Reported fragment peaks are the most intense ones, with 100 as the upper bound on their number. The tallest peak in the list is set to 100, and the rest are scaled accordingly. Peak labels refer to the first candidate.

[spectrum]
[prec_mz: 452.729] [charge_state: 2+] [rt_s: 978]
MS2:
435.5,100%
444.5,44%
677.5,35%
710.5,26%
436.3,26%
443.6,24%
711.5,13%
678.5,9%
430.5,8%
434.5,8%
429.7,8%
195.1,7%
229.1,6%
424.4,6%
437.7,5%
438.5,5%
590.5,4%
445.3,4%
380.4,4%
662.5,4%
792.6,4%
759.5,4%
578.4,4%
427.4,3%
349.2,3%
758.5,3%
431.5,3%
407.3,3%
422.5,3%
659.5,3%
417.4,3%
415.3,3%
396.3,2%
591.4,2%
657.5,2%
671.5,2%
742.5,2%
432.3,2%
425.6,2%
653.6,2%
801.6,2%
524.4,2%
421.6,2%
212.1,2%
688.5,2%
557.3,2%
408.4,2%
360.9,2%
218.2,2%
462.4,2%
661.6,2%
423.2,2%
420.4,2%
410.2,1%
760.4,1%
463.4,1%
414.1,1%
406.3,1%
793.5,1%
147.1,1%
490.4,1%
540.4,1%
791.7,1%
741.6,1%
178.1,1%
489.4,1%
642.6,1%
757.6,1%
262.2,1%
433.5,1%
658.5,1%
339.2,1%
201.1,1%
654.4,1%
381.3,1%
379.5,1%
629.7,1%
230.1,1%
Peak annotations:
b2	195.1
precursor-H2O(2+)	443.6
y4	524.4
b6	657.5
b6+i	658.5
y6	710.5
y6+i	711.5
b7	758.5
Best hit: GHGEYITK, probability 99%
Molecular formula: C40H61N11O13 | Monoisotopic mass: 903.4450 Da | Matched intensity: 17% | Bond coverage: 4 of 7 | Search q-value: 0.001 | Cleavage: one end was not made by the enzyme

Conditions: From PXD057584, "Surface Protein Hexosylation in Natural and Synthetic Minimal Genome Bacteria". The study's record names Mycoplasmoides genitalium G37 and Mycoplasma mycoides subsp. capri str. GM12. The sample: strain: JCVI-Syn3A; material: membrane-enriched cell fraction; genotype: synthetic minimal genome; medium: SP4 medium with 3 mg/mL maltose; time: stationary phase; extract: trypsin/Lys-C digest, C18 cleanup. enzyme=trypsin. The measurements were made on LTQ Orbitrap Velos Pro. Low-resolution MS/MS; allow 0.5 m/z on fragment masses.